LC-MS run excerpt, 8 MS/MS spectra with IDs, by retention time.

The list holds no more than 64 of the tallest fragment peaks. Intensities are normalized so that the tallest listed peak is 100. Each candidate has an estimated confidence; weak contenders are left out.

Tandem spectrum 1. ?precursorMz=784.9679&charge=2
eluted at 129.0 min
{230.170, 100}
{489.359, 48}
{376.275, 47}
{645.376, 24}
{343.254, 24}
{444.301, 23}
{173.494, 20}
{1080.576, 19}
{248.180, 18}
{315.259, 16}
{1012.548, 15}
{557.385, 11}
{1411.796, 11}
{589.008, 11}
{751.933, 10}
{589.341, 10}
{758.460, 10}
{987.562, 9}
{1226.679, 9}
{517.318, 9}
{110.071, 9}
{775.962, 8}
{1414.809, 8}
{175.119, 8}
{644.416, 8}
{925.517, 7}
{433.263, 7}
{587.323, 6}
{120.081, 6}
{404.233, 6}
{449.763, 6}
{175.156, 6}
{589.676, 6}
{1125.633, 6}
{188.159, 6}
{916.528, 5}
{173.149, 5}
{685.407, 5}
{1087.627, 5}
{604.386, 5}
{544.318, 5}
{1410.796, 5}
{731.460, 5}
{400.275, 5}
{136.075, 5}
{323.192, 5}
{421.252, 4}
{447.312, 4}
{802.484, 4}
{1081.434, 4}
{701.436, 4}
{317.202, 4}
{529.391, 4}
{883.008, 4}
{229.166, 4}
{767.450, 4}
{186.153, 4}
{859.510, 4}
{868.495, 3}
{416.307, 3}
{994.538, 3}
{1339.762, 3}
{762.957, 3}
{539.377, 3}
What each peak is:
- 376.275: y1 +K(tmt)
- 489.359: y2 +L
- 604.386: y3 +D
- 767.450: y4 +Y
- 868.495: y5 +T
- 925.517: y6 +G
- 1012.548: y7 +S
- 1125.633: y8 +I
- 1226.679: y9 +T
- 343.254: b1 +(tmt)-L
- 444.301: b2 +T
- 557.385: b3 +I
- 644.416: b4 +S
- 701.436: b5 +G
- 802.484: b6 +T
- 1080.576: b8 +YD
- 994.538: y7-H2O
- 539.377: b3-H2O
- 315.259: a1
- 416.307: a2
- 529.391: a3
- 775.962: precursor-H2O^2
- 136.075: imm. Y
- 230.170: tag ion
Proposed peptides:
* (tmt)-LTISGTYDLK(tmt): 0.99
Precursor error: -0.9 ppm; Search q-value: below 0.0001; Neutral mass: 1567.921 Da

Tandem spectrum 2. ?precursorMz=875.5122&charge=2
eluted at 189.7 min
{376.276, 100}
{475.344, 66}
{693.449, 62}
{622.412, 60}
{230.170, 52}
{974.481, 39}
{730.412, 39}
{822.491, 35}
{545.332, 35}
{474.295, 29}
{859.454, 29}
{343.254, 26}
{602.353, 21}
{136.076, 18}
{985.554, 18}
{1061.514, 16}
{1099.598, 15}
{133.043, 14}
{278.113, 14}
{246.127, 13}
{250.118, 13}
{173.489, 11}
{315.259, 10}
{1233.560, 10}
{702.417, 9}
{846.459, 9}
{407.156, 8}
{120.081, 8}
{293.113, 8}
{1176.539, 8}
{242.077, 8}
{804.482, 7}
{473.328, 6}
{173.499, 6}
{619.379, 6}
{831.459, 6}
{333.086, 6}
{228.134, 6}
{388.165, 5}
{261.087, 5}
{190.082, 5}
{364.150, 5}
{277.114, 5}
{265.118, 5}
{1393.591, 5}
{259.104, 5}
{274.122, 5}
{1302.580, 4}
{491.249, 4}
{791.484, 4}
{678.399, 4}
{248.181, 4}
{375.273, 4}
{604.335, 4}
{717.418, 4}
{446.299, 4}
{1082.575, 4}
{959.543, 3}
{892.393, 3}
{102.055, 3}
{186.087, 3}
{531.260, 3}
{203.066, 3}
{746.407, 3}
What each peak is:
- 376.276: y1 +K(tmt)
- 678.399: y4 +NST
- 791.484: y5 +L
- 491.249: b2 +(tmt)-TC(cam)
- 604.335: b3 +I
- 717.418: b4 +L
- 846.459: b5 +E
- 959.543: b6 +I
- 102.055: imm. E
- 133.043: imm. C(cam)
- 230.170: tag ion
Proposed peptides:
* (tmt)-TC(cam)ILEILNSTK(tmt): 0.90
Precursor error: -0.8 ppm; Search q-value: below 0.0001; Neutral mass: 1749.010 Da

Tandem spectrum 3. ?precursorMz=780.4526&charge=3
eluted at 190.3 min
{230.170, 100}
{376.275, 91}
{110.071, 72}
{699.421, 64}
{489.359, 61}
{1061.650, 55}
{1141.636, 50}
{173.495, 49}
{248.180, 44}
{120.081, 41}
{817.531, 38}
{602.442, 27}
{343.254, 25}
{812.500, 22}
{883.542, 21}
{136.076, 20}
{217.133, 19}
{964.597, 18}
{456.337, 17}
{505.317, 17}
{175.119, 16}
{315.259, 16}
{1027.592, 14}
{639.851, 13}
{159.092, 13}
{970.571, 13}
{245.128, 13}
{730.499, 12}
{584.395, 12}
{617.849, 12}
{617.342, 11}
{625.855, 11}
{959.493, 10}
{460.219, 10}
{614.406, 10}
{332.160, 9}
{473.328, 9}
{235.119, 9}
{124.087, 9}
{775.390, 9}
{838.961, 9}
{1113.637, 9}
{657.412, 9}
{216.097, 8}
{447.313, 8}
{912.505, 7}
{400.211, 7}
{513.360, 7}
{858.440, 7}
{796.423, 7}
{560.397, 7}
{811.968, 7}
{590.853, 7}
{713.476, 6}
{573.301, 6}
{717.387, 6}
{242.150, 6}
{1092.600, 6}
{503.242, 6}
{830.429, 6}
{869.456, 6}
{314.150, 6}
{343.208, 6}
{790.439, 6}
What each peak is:
- 376.275: y1 +K(tmt)
- 489.359: y2 +L
- 602.442: y3 +I
- 730.499: y4 +Q
- 817.531: y5 +S
- 964.597: y6 +F
- 1061.650: y7 +P
- 343.254: b1 +(tmt)-I
- 456.337: b2 +L
- 584.395: b3 +Q
- 699.421: b4 +D
- 812.500: b5 +I
- 883.542: b6 +A
- 970.571: b7 +S
- 1027.592: b8 +G
- 1141.636: b9 +N
- 639.851: b10^2 +H
- 869.456: b14^2
- 713.476: y4-NH3
- 590.853: y8-H2O^2
- 811.968: y13-H2O^2
- 796.423: b13-H2O^2
- 315.259: a1
- 1113.637: a9
- 216.097: internal-SQ
- 217.133: internal-PF-CO
- 235.119: internal-HP
- 242.150: internal-LQ
- 245.128: internal-PF
- 314.150: internal-PFS-H2O
- 332.160: internal-PFS
- 460.219: internal-PFSQ
- 573.301: internal-PFSQI
- 110.071: imm. H
- 120.081: imm. F
- 230.170: tag ion
Proposed peptides:
* (tmt)-ILQDIASGNHPFSQILK(tmt): 0.99
Precursor error: -2.3 ppm; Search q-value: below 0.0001; Neutral mass: 2338.336 Da

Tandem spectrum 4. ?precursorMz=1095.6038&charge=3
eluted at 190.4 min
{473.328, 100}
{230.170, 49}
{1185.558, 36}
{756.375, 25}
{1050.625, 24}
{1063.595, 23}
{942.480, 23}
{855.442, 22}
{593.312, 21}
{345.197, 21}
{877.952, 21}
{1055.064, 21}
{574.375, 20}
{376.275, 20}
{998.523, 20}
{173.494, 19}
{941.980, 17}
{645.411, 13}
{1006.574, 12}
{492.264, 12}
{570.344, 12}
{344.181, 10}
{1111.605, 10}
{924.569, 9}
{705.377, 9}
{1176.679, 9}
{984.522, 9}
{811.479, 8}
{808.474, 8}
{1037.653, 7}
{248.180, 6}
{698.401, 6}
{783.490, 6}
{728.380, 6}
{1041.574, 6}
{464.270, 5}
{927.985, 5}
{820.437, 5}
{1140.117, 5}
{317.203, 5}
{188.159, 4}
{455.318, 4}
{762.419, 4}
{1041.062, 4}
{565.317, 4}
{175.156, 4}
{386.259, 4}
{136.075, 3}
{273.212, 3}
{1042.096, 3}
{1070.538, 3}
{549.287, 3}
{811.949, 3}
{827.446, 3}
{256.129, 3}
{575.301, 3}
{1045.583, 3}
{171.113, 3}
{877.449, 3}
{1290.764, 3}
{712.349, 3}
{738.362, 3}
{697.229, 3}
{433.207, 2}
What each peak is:
- 376.275: y1 +K(tmt)
- 473.328: y2 +P
- 574.375: y3 +T
- 645.411: y4 +A
- 808.474: y5 +Y
- 1006.574: y7 +PT
- 1063.595: y8 +G
- 1176.679: y9 +L
- 1050.625: y15^2
- 345.197: b1 +(tmt)-D
- 492.264: b2 +F
- 593.312: b3 +T
- 756.375: b4 +Y
- 855.442: b5 +V
- 942.480: b6 +S
- 1070.538: b7 +Q
- 1185.558: b8 +D
- 820.437: b10^2 +PK(tmt)
- 877.952: b11^2 +D
- 941.980: b12^2 +Q
- 998.523: b13^2 +L
- 1055.064: b14^2 +L
- 1111.605: b15^2 +L
- 1140.117: b16^2 +G
- 455.318: y2-H2O
- 1045.583: y8-H2O
- 575.301: b3-H2O
- 738.362: b4-H2O
- 317.203: a1
- 464.270: a2
- 565.317: a3
- 728.380: a4
- 827.446: a5
- 171.113: internal-LG
- 256.129: internal-GPT
- 433.207: internal-PTYA
- 570.344: internal-DPK(tmt)
- 698.401: internal-QDPK(tmt)
- 924.569: internal-PK(tmt)DQLL
- 136.075: imm. Y
- 230.170: tag ion
Proposed peptides:
* (tmt)-DFTYVSQDPK(tmt)DQLLLGPTYATPK(tmt): 0.99
Precursor error: -1.6 ppm; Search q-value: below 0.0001; Organism: Sus scrofa; Neutral mass: 3283.790 Da

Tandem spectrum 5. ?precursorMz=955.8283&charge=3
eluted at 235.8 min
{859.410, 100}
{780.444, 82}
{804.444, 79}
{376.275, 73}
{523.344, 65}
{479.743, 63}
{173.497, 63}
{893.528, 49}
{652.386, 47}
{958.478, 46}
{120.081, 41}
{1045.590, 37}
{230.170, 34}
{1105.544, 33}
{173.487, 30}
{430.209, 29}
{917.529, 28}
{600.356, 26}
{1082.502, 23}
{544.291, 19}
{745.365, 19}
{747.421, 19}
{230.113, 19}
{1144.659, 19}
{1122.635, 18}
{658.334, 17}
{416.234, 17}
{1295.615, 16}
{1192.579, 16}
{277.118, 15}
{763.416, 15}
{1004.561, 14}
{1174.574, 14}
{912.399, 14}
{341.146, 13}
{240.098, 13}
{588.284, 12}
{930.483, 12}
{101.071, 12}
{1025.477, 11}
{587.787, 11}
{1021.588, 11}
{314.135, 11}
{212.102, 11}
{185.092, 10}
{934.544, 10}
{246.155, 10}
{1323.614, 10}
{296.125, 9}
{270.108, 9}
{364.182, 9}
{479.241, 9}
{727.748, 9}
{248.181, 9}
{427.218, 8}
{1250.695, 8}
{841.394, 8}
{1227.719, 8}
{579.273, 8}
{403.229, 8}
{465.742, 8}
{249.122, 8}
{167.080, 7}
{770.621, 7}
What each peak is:
- 246.155: y2 +AR
- 912.399: y7
- 1025.477: y8 +L
- 1082.502: y9 +G
- 1295.615: y12 +GGV
- 600.356: b4
- 747.421: b5 +F
- 804.444: b6 +G
- 917.529: b7 +L
- 1045.590: b8 +Q
- 1144.659: b9 +V
- 296.125: internal-PSE-H2O
- 314.135: internal-PSE
- 427.218: internal-PSEL
- 430.209: internal-VGLC(cam)
- 101.071: imm. Q
- 120.081: imm. F
- 230.170: tag ion
Proposed peptides:
* (tmt)-ELGAFGLQVPSELGGVGLC(cam)NTQYAR: 0.90
Precursor error: -2.2 ppm; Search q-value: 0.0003; Organism: Sus scrofa; Neutral mass: 2864.463 Da

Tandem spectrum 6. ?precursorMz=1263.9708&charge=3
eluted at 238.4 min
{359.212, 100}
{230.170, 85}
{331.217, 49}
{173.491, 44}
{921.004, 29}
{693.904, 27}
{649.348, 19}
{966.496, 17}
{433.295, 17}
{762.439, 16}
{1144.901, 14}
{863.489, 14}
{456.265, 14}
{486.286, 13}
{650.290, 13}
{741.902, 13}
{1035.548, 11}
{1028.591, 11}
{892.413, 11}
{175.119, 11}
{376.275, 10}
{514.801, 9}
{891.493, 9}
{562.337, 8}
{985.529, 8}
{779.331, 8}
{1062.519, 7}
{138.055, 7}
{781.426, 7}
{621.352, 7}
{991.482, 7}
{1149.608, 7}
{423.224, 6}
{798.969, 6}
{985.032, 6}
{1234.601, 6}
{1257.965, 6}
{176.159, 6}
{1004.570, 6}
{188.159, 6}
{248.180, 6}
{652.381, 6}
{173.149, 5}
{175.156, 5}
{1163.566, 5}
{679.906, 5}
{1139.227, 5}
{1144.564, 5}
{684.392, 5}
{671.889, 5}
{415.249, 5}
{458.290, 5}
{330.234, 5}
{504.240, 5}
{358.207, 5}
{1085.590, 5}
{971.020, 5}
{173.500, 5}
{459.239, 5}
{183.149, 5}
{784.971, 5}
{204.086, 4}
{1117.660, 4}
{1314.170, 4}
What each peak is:
- 175.119: y1 +R
- 650.290: y5
- 779.331: y6 +E
- 892.413: y7 +L
- 991.482: y8 +V
- 1062.519: y9 +A
- 1163.566: y10 +T
- 1234.601: y11 +A
- 1144.564: y28^3
- 359.212: b1 +(tmt)-E
- 456.265: b2 +P
- 652.381: b4 +PV
- 781.426: b5 +E
- 693.904: b8^2 +FTK(tmt)
- 798.969: b10^2 +PL
- 863.489: b11^2 +E
- 921.004: b12^2 +D
- 985.032: b13^2 +Q
- 1035.548: b14^2 +T
- 1149.608: b16^2 +VE
- 1314.170: b19^2 +EEA
- 331.217: a1
- 1257.965: precursor-H2O^3
- 423.224: internal-PPVE
- 230.170: tag ion
- 985.529: b13^2 M+1
- 1144.901: y28^3 M+1
Proposed peptides:
* (tmt)-EPPVEFTK(tmt)PLEDQTVEEEATAVLEC(cam)EVSR: 0.99
Precursor error: -4.4 ppm; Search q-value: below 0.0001; Neutral mass: 3788.891 Da

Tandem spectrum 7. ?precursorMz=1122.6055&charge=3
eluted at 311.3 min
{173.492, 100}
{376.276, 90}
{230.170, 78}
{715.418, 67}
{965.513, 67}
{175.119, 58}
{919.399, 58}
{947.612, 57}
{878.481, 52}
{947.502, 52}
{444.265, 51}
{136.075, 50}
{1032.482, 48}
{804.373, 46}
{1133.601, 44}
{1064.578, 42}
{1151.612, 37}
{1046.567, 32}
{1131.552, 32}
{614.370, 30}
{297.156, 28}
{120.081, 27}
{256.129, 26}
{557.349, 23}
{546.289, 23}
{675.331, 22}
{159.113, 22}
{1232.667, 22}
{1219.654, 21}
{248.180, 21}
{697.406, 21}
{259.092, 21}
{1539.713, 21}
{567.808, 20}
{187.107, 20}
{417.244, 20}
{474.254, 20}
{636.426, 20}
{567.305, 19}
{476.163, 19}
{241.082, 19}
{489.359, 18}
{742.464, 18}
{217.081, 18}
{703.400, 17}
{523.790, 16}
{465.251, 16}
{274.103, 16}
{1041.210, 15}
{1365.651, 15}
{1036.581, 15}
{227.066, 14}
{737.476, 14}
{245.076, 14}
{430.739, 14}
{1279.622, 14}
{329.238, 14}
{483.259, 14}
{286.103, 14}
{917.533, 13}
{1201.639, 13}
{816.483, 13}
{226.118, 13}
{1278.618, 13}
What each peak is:
- 376.276: y1 +K(tmt)
- 489.359: y2 +I
- 636.426: y3 +F
- 737.476: y4 +T
- 947.612: y6 +PL
- 703.400: b4
- 816.483: b5 +I
- 917.533: b6 +T
- 1219.654: b10
- 1201.639: b10-H2O
- 120.081: imm. F
- 230.170: tag ion
Proposed peptides:
* (tmt)-LLC(cam)SITGGTSPAQWEDITGTTPLTFIK(tmt): 0.90
Precursor error: -1.4 ppm; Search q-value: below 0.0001; Neutral mass: 3364.795 Da
Another precursor seems to contribute: (tmt)-VDLGTYSVSVSDTDGVSSSFVLDEEELER/3 at m/z 1121.88, with y1 175.119, y3 417.244, b2 444.265, y4 546.289, b3 557.349, b4 614.370, y5 675.331, b5 715.418, y6 804.373, b6 878.481, y7 919.399, b7 965.513, y8 1032.482, b8 1064.578, y9 1131.552, b9 1151.612, y10 1278.618, y11 1365.651, y13 1539.713

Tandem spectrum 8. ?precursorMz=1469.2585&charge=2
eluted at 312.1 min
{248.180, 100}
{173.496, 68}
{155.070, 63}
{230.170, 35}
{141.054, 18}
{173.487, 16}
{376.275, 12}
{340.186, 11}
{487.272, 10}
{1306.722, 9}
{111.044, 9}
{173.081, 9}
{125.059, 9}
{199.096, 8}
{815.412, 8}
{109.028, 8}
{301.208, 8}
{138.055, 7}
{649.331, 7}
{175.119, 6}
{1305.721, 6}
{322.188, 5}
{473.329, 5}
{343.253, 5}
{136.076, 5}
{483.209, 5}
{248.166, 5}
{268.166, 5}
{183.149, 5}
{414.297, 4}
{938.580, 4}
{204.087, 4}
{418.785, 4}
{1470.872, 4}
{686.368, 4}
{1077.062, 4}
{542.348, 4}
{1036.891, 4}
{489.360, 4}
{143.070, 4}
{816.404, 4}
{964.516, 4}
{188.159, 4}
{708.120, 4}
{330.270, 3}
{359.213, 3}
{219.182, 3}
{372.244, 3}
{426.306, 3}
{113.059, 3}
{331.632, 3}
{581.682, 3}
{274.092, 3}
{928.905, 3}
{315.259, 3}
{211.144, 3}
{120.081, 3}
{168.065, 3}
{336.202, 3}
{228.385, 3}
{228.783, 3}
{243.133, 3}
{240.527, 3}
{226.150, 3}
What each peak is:
- 175.119: y1 +R
- 322.188: y2 +F
- 649.331: y5 +PTE
- 1305.721: y11
- 301.208: b1 +(tmt)-A
- 372.244: b2 +A
- 487.272: b3 +D
- 686.368: b5 +QA
- 815.412: b6 +E
- 120.081: imm. F
- 230.170: tag ion
- 1306.722: y11 M+1
Proposed peptides:
* (tmt)-AADQAELEEIAFDPSLVFIPTEFR: 0.90
Precursor error: +0.5 ppm; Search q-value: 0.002; Neutral mass: 2936.502 Da

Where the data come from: Species of origin: Sus scrofa domesticus. Experimental condition: strain: Large White; material: myocardial tissue. Protein digestion was performed with trypsin. MS instrument: Orbitrap Fusion | fragmentation: HCD.